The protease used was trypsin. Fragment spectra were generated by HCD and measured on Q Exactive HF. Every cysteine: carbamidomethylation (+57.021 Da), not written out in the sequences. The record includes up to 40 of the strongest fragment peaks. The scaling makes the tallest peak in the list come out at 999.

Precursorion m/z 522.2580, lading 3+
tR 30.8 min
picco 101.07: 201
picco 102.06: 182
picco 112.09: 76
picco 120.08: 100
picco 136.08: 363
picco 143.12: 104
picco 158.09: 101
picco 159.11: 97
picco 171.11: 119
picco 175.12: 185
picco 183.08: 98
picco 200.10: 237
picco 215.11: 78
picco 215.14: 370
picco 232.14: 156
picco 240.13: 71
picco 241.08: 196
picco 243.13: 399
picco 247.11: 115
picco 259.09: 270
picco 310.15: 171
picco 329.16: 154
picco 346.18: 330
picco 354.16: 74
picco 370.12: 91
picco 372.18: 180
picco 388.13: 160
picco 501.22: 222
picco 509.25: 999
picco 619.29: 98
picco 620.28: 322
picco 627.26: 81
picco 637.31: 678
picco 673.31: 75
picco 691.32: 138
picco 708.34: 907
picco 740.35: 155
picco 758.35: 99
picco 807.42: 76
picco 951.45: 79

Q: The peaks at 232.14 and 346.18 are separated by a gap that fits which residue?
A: The gap comes to 114.04. The residue that fits is asparagine (N), residue mass 114.04.

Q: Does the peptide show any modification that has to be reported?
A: No modifications to list.

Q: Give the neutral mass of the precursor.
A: It comes to 1563.752 Da, via (m/z − 1.00728) × 3.

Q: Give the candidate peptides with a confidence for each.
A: IEEELGSVAQYNGR, firm, 99%

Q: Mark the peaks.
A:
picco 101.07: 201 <imm(Q)>
picco 102.06: 182 <imm(E)>
picco 112.09: 76 <imm(R-NH3)>
picco 120.08: 100 <unassigned>
picco 136.08: 363 <imm(Y)>
picco 143.12: 104 <int LG-CO>
picco 158.09: 101 <y(1)-NH3>
picco 159.11: 97 <unassigned>
picco 171.11: 119 <int LG>
picco 175.12: 185 <y(1)>
picco 183.08: 98 <unassigned>
picco 200.10: 237 <int AQ>
picco 215.11: 78 <y(2)-NH3>
picco 215.14: 370 <a(2)>
picco 232.14: 156 <y(2)>
picco 240.13: 71 <unassigned>
picco 241.08: 196 <int EE-H2O>
picco 243.13: 399 <b(2)>
picco 247.11: 115 <unassigned>
picco 259.09: 270 <int EE>
picco 310.15: 171 <unassigned>
picco 329.16: 154 <y(3)-NH3>
picco 346.18: 330 <y(3)>
picco 354.16: 74 <b(3)-H2O>
picco 370.12: 91 <int EEE-H2O>
picco 372.18: 180 <b(3)>
picco 388.13: 160 <int EEE>
picco 501.22: 222 <b(4)>
picco 509.25: 999 <y(4)>
picco 619.29: 98 <unassigned>
picco 620.28: 322 <y(5)-NH3>
picco 627.26: 81 <unassigned>
picco 637.31: 678 <y(5)>
picco 673.31: 75 <unassigned>
picco 691.32: 138 <y(6)-NH3>
picco 708.34: 907 <y(6)>
picco 740.35: 155 <b(7)-H2O>
picco 758.35: 99 <b(7)>
picco 807.42: 76 <unassigned>
picco 951.45: 79 <unassigned>

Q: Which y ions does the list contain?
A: y1, y2, y3, y4, y5 and y6.

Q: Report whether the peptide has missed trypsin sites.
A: No, none.

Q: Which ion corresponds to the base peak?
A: The annotation at m/z 509.25 is y(4), which stands for the last 4 residues (YNGR), charge 1+.